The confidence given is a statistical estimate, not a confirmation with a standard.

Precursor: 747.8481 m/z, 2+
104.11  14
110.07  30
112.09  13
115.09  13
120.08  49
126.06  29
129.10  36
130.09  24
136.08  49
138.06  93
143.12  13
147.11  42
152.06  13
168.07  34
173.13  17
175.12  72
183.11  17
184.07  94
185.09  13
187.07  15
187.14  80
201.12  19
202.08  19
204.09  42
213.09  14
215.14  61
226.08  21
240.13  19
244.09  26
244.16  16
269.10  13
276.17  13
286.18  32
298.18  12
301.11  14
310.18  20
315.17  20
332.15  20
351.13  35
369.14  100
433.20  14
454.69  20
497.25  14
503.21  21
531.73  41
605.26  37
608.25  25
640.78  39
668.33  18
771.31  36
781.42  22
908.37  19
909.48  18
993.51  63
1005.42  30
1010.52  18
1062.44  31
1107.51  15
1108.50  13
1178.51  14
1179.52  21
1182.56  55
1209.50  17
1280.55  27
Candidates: {"TIAFGPHYSGC[Carbamidomethyl]ER": "very strong"}
Modifications: carbamidomethylation on C11
Formula: C65H95N19O20S
Calculated monoisotopic mass: 1493.6721 Da
Bond coverage: 8 of 12
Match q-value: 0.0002
Protein match: Papilin (mig-6, O76840)
Order not fixed by the main ion series: T1-I2, S9-E12
Peak annotations:
| m/z | ion |
|---|---|
| 187.14 | a2 |
| 175.12 | y1 |
| 215.14 | b2 |
| 136.08 | immonium Y |
| 120.08 | immonium F |
| 531.73 | y9++ |
| 640.78 | y11++ |
| 605.26 | y10++ |
| 771.31 | y6 |
| 286.18 | b3 |
| 1062.44 | y9 |
| 1005.42 | y8 |
| 110.07 | immonium H |
| 1280.55 | y11 |
| 608.25 | y5 |
| 503.21 | y8++ |
| 454.69 | y7++ |
| 908.37 | y7 |
| 112.09 | immonium R-NH3 |

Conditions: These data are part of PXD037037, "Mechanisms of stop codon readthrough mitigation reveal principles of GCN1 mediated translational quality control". The study covers Caenorhabditis elegans and Homo sapiens. Proteins were digested with trypsin. The peptide ions were fragmented by HCD; the mass spectrometer was Q Exactive HF.